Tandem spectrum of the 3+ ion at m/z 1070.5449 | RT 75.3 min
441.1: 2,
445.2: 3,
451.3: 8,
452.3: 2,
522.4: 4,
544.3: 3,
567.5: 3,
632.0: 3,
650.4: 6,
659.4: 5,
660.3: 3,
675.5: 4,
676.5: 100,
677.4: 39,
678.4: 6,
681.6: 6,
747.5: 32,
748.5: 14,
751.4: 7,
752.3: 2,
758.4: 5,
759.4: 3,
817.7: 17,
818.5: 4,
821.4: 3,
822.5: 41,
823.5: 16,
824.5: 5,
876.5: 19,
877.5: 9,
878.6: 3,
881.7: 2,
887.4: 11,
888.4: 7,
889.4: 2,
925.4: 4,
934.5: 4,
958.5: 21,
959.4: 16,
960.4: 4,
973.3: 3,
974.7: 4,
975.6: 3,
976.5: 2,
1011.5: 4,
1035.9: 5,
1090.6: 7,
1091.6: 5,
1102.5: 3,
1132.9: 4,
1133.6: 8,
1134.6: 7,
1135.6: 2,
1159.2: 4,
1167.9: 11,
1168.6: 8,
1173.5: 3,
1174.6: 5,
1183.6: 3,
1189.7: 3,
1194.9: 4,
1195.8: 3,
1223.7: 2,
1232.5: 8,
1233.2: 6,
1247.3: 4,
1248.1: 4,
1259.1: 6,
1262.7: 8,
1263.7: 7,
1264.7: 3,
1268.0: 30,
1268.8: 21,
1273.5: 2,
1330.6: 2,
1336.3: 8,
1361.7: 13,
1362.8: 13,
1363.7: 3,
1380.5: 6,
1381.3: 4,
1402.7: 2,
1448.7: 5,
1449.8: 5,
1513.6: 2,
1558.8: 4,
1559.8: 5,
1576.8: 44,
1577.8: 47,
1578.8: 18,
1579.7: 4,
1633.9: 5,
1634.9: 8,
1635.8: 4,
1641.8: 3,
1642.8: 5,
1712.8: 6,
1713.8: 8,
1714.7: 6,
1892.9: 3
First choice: [TMTpro]-MDVTAPDVEVSQPSMEVDVEAPGAK[TMTpro]
Confidence: almost certain
Competing matches: none found
PTMs: a TMTpro tag on the N-terminus and a TMTpro tag on K25
Formula: C125[13C]14H227N29[15N]4O48S2
Theoretical neutral mass: 3208.6129 Da
Precursor mass error: -0.0 ppm
Intensity explained: 62%
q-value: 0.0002
Measured neutral mass: 3208.613 Da
Order not fixed by the main ion series: M1-V3, P6-V8, P13-E16, D18-V19, P22-G23
Marked peaks:
451.3,y1+
452.3,y1+ isotope
522.4,y2+
650.4,b3+
659.4,y4-NH3+
660.3,y4-NH3+ isotope
676.5,y4+
677.4,y4+ isotope
747.5,y5+
748.5,y5+ isotope
751.4,b4+
752.3,b4+ isotope
817.7,y13++
822.5,b5+
823.5,b5+ isotope
876.5,y6+
877.5,y6+ isotope
974.7,y16++
1090.6,y8+
1091.6,y8+ isotope
1133.6,b8+
1134.6,b8+ isotope
1167.9,b19++
1189.7,y9+
1262.7,b9+
1263.7,b9+ isotope
1268.0,b21++
1361.7,b10+
1362.8,b10+ isotope
1448.7,b11+
1558.8,b12-H2O+
1559.8,b12-NH3+
1576.8,b12+
1577.8,b12+ isotope
1633.9,y13+

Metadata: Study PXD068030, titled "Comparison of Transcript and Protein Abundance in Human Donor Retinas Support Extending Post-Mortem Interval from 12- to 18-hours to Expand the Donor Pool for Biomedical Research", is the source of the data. Derived from Homo sapiens. Recorded for this sample: material: retina (macular punch inferior to fovea); mixed in multiplex: post-mortem interval 12 h and 18 h, 7 donors; fraction: high pH fraction 21% acetonitrile. Proteolysis: trypsin. Fragmentation by CID; spectra measured on Orbitrap Eclipse. Fragment m/z values are accurate only to about 0.5.